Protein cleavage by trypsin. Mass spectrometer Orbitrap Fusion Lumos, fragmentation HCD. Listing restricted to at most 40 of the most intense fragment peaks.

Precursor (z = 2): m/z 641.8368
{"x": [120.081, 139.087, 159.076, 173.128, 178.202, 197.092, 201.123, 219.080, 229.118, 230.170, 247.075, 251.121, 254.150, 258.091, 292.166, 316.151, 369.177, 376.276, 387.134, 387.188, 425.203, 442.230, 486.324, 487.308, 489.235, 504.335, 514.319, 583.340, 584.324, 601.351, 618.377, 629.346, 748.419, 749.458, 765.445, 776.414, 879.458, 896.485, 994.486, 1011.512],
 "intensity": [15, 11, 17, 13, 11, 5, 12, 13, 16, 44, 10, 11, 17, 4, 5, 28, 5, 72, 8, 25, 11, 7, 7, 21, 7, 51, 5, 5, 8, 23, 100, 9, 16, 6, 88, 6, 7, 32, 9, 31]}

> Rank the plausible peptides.
* ASLDMFNQK[+229.1629]	almost certain

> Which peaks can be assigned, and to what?
y_1 +K[+229.1629] 376.28
y_2 +Q 504.34
y_3 +N 618.38
y_4 +F 765.45
y_5 +M 896.49
y_6 +D 1011.51
b_2 +AS 159.08
b_4 +LD 387.19
y_2-H2O 486.32
y_2-NH3 487.31
y_3-NH3 601.35
y_4-NH3 748.42
y_5-NH3 879.46
y_6-NH3 994.49
b_3-H2O 254.15
b_4-H2O 369.18
int SL-CO 173.13
int SL 201.12
int DM-CO 219.08
int LD 229.12
int DM 247.08
int SLD 316.15
immonium F 120.08
tag ion 230.17

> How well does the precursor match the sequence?
Calculation gives m/z 641.8368, hence an error of 0.0 ppm.

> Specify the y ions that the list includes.
y1, y2, y3, y4, y5 and y6.

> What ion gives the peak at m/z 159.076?
The ion observed at m/z 159.076 is b_2. It represents the first 2 residues (AS), charge 1+.

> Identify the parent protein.
Hydroxymethylglutaryl-CoA synthase, mitochondrial (Hmgcs2, P54869), residues 359 to 367.